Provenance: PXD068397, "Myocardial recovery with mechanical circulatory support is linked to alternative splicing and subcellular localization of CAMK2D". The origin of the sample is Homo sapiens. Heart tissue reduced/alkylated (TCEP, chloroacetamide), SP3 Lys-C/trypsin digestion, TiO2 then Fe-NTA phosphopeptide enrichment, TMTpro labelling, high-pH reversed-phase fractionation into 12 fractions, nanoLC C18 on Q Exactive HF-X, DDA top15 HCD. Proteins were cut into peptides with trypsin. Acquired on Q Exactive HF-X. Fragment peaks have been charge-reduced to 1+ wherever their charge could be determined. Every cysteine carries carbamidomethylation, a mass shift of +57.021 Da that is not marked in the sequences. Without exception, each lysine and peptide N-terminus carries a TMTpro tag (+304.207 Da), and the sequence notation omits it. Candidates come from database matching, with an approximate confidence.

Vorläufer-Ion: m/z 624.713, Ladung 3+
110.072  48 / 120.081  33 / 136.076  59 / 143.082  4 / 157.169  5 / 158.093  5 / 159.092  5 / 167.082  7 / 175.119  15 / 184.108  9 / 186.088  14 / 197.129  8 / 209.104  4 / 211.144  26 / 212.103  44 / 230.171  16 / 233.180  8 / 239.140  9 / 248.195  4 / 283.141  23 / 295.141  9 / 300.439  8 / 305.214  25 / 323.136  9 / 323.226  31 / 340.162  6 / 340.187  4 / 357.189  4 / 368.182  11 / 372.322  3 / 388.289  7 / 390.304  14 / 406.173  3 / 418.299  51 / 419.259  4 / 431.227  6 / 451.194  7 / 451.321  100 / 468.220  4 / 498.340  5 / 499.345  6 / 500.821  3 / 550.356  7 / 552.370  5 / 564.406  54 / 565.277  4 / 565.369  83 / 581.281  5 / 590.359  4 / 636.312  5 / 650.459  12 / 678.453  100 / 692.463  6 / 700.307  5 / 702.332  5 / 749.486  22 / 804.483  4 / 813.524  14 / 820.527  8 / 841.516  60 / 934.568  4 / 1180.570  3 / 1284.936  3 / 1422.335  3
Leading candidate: IFLYPNAGQLK
Confidence: 99%
Modifications: only the fixed ones; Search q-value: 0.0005; From protein: Mitochondrial intermediate peptidase (MIPEP, Q99797); Location: 270-280; Taxon: Homo sapiens; Precursor neutral mass: 1871.117 Da
Fragment assignments:
120.081,F immonium
136.076,Y immonium
158.093,NA-CO internal
184.108,PN-CO internal
186.088,NA internal
212.103,PN internal
283.141,PNA internal
305.214,whole tag
340.162,PNAG internal
390.304,a1
418.299,b1
451.321,y1
468.220,PNAGQ internal
564.406,y2
565.369,b2
650.459,a3
678.453,b3
692.463,y3
749.486,y4
813.524,a4
820.527,y5
841.516,b4
934.568,y6